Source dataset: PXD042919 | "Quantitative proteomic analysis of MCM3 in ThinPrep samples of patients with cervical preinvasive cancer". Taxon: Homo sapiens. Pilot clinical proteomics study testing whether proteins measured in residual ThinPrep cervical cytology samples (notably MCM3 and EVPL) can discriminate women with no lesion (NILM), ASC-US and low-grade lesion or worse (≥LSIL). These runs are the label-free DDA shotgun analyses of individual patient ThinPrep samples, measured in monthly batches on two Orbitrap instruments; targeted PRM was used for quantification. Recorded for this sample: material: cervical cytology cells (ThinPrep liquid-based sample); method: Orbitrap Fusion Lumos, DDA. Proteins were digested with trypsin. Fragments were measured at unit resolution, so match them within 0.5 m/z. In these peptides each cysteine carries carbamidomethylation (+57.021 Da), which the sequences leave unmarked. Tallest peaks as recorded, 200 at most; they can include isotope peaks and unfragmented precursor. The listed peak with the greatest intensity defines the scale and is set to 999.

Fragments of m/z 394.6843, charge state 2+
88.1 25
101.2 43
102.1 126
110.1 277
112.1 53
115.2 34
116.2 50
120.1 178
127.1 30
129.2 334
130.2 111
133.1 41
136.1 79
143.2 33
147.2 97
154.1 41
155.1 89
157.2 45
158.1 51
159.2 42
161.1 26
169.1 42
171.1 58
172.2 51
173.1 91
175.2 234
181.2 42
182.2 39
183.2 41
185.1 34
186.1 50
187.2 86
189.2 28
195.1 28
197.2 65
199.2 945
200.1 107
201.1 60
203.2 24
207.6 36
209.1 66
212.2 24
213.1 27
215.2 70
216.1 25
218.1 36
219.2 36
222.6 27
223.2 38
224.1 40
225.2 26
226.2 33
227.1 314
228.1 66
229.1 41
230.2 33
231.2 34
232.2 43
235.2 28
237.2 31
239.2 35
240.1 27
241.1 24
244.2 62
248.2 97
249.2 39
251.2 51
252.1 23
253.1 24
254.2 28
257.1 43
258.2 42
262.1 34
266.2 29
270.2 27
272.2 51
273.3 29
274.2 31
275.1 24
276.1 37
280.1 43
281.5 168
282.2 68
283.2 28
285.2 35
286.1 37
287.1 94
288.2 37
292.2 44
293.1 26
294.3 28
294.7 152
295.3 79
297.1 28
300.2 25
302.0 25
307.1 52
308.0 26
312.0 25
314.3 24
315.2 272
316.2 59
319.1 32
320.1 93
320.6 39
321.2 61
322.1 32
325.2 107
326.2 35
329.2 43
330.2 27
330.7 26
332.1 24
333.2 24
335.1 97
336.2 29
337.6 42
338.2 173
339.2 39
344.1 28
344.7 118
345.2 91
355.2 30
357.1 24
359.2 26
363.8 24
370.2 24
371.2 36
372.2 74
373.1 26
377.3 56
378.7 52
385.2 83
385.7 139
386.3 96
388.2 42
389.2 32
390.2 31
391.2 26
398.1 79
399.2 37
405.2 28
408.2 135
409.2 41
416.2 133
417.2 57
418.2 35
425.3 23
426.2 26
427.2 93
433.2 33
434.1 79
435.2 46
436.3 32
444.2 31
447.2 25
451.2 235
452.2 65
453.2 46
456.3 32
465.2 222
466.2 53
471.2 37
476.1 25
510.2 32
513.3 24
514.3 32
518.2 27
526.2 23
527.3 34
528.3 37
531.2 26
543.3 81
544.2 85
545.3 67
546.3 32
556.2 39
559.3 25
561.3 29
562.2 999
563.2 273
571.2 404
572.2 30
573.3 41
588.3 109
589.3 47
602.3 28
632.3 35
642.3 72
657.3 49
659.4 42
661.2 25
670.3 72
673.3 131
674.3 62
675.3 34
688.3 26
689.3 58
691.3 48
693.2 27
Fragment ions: 147.2 (y1 +K), 248.2 (y2 +T), 408.2 (y3 +C), 465.2 (y4 +G), 562.2 (y5 +P), 227.1 (b2 +PE), 129.2 (y1-H2O), 544.2 (y5-H2O), 673.3 (y6-H2O), 199.2 (a2), 385.7 (precursor-H2O++), 409.2 (y3 isotope), 466.2 (y4 isotope), 563.2 (y5 isotope)
Ranking:
* PEPGCTK 99%
Modified residues: only the fixed ones | Theoretical neutral mass: 787.3534 Da | Precursor error: +0.8 ppm | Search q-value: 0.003 | Measured neutral mass: 787.354 Da | Peptide ends: one end was not made by the enzyme